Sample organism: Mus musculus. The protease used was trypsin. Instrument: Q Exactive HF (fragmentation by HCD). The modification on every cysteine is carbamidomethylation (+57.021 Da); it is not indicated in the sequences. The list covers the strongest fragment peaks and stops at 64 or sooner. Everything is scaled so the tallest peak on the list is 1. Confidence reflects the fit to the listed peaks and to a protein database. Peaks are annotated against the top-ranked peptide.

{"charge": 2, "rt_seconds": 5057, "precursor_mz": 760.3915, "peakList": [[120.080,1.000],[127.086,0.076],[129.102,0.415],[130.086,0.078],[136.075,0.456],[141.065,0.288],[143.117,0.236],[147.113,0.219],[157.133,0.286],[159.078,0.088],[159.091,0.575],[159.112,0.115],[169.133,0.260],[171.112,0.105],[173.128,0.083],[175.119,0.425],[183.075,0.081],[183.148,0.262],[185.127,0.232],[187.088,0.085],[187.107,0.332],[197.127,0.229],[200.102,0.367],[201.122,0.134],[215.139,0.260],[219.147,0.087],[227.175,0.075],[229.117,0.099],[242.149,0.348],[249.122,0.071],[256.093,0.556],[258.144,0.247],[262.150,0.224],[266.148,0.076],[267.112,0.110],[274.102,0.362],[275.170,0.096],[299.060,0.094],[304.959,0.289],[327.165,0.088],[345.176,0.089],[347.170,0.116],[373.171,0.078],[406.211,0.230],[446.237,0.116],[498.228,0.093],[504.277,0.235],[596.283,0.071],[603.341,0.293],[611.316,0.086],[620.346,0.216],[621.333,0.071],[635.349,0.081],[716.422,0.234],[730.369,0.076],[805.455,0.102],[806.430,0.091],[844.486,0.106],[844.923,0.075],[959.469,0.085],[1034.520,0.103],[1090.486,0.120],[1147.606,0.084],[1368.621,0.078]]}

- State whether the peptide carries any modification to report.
  No modifications to list.

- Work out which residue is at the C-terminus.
  That is lysine (K).

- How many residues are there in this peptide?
  Length: 13 residues.

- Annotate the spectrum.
  147.113 y1 +K, 275.170 y2 +Q, 406.211 y3 +M, 620.346 y5 +TL, 806.430 y6 +W, 1034.520 y8 +DL, 1147.606 y9 +L, 159.078 b2 +GT, 274.102 b3 +D, 373.171 b4 +V, 129.102 y1-H2O, 130.086 y1-NH3, 258.144 y2-NH3, 141.065 b2-H2O, 256.093 b3-H2O, 345.176 a4, 159.091 immonium W

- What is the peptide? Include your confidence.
  GTDVLDLWTLMQK, confident

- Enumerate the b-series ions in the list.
  b2, b3 and b4.

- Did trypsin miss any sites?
  Missed cleavages: none.